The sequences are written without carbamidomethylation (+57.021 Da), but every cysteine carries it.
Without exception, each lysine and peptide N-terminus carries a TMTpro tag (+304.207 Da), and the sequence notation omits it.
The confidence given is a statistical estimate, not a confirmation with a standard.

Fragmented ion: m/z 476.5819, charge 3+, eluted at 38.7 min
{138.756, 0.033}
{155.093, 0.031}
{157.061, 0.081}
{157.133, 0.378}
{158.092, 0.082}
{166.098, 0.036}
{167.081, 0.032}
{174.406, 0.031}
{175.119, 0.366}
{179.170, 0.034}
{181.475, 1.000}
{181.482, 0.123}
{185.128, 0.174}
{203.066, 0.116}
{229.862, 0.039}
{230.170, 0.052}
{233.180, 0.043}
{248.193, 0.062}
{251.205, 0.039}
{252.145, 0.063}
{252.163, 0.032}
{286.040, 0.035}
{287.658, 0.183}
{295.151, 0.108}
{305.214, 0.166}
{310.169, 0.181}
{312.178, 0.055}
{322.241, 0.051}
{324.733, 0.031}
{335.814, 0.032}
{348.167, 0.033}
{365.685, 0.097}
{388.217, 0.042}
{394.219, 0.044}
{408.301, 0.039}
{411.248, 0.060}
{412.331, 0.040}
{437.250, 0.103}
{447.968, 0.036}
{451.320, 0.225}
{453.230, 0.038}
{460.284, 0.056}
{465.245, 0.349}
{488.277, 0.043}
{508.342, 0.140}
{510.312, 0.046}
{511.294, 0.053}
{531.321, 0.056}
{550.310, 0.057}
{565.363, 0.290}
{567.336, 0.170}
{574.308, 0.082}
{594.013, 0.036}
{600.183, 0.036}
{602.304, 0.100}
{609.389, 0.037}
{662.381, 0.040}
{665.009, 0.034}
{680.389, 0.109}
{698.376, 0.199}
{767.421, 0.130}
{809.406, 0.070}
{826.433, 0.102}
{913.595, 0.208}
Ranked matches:
  CHQMGVVHR | almost certain, 99%
PTMs: only the fixed ones; Molecular formula: C53[13C]7H99N19[15N]2O15S2; Calculated mass: 1426.7246 Da; Cleavages seen: 8 of 8; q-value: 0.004; Precursor neutral mass: 1426.724 Da; Specificity: one end was not made by the enzyme; Residues the ladder does not order: none
Peaks accounted for: 175.12 [y_1], 465.25 [b_1], 698.38 [y_6], 567.34 [y_5], 305.21 [tag ion], 295.15 [y_2-NH3], 437.25 [a_1], 826.43 [y_7], 602.30 [b_2], 365.69 [b_3++], 574.31 [a_2], 158.09 [y_1-NH3], 809.41 [y_7-NH3], 411.25 [y_3], 550.31 [y_5-NH3], 312.18 [y_2], 510.31 [y_4], 394.22 [y_3-NH3]

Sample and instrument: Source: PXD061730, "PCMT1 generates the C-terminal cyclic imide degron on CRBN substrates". Organisms in this study: Homo sapiens and Mus musculus. Conditions of this sample: run type: fraction series; material: hippocampus; tmt channels: wild type and Crbn knockout mice (4 each); fraction: 10. Proteins were proteolysed with trypsin. Acquisition details: instrument Orbitrap Eclipse, fragmentation HCD.